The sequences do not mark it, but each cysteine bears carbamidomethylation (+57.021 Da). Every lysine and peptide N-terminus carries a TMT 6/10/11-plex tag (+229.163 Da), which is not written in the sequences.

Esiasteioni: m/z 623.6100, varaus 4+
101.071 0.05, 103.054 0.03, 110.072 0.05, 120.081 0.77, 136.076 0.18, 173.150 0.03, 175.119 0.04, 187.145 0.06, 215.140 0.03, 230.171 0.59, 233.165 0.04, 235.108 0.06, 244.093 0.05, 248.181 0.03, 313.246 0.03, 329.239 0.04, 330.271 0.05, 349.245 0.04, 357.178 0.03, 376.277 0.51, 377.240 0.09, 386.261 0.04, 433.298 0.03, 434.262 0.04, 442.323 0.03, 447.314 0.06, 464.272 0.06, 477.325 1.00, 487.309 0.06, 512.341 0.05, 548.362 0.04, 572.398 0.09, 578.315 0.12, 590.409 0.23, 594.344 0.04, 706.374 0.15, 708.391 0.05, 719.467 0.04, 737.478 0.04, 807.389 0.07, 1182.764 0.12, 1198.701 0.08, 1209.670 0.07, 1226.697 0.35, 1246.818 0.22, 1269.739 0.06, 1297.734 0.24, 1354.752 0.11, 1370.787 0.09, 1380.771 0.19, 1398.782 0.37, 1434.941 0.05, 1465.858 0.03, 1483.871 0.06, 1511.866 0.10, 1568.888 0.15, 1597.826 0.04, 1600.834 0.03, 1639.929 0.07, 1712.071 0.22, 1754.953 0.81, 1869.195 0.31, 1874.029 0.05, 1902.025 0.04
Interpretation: FSNQYKATIGADFLTK (0.99)
PTMs: only the fixed ones | Formula: C107[13C]12H186N23[15N]3O31 | Calculated mass: 2490.4091 Da | Matched intensity: 77% | Cleavages seen: 14 of 15 | Observed mass: 2490.411 Da | Order not fixed by the main ion series: Y5-K6
Assigned peaks: 376.28 y1+, 477.33 y2+, 590.41 y3+, 737.48 y4+, 377.24 b1+, 464.27 b2+, 578.32 b3+, 706.37 b4+, 1226.70 b6+, 1297.73 b7+, 1398.78 b8+, 1511.87 b9+, 1568.89 b10+, 1639.93 b11+, 1754.95 b12+, 1902.03 b13+, 572.40 y3-H2O+, 719.47 y4-H2O+, 1209.67 b6-NH3+, 1380.77 b8-H2O+, 349.25 a1+, 1198.70 a6+, 1269.74 a7+, 1370.79 a8+, 1483.87 a9+, 1874.03 a13+, 187.15 internal TI-CO, 215.14 internal TI, 244.09 internal GAD, 357.18 internal IGAD, 101.07 imm Q, 120.08 imm F, 136.08 imm Y, 230.17 intact tag

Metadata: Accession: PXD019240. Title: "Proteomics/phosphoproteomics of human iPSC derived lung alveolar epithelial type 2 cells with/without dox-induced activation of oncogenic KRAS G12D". The biological material was derived from Homo sapiens. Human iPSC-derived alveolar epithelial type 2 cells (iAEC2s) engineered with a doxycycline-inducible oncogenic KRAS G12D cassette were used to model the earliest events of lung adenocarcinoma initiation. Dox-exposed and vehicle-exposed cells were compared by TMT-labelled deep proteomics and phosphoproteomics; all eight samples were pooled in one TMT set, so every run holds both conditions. The sample: strain: iPSC line with NKX2-1 GFP and SFTPC tdTomato reporters; material: iPSC-derived alveolar epithelial type 2 cells; genotype: doxycycline-inducible KRAS G12D in AAVS1; extract: whole proteome; tmt mix: doxycycline vs vehicle. Cleaved with trypsin. What were the spectra measured on? Q Exactive HF-X. Processing: isotope clusters collapsed and converted to charge 1; other peaks left as measured.